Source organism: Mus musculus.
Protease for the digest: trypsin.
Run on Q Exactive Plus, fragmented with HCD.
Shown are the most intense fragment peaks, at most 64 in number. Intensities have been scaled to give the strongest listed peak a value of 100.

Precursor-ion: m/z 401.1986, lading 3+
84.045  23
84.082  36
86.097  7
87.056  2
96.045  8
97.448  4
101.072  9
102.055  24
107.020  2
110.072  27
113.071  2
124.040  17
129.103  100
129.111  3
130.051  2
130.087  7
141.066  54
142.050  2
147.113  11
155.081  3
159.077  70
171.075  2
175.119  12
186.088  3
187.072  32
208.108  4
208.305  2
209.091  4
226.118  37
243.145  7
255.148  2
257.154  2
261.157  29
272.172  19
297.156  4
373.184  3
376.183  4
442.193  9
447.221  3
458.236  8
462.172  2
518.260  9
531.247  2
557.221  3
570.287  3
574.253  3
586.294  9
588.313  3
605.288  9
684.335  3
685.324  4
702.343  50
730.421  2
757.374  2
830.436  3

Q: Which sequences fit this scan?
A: GEANKPSAADNK
Confidence: high

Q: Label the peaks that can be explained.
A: 84.05 [E-H2O immonium], 84.08 [K-NH3 immonium], 87.06 [N immonium], 102.06 [E immonium], 129.10 [y1-H2O], 130.09 [y1-NH3], 147.11 [y1], 159.08 [a2], 187.07 [b2], 243.15 [y2-H2O], 261.16 [y2], 376.18 [y3], 442.19 [int PSAAD], 447.22 [y4], 518.26 [y5], 605.29 [y6], 684.34 [b7], 702.34 [y7], 830.44 [y8]